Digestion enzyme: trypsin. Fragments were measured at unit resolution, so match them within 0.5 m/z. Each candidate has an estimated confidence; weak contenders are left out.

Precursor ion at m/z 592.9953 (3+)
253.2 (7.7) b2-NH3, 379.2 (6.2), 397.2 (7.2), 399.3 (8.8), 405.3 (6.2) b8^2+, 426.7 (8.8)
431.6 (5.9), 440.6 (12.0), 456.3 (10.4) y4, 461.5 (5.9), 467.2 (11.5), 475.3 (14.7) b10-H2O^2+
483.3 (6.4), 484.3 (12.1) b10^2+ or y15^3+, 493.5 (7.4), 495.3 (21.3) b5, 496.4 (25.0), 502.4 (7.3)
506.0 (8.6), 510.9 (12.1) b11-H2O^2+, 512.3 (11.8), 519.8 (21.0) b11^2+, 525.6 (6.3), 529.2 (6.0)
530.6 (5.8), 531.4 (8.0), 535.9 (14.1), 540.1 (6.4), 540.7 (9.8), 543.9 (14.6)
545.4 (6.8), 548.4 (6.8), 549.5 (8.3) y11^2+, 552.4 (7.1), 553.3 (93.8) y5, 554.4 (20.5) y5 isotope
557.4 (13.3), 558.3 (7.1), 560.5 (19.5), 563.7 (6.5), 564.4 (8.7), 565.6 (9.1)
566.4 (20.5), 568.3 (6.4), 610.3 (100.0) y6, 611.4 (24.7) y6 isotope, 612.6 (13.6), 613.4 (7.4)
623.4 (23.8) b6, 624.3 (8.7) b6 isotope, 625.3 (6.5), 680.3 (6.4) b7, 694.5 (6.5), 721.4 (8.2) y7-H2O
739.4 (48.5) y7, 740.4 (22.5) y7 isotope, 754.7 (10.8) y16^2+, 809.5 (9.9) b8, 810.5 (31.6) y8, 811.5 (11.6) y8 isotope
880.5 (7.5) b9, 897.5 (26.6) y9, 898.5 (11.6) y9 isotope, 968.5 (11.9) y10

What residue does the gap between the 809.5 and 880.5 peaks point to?
The match is alanine (A): gap 71.0, residue mass 71.0.

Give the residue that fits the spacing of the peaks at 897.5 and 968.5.
A residue mass of 71.0, that of alanine (A), matches the observed gap of 71.0.

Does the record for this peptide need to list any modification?
No, none.

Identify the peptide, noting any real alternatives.
LRGPAKGEASAEGPPLAR - very high, 99%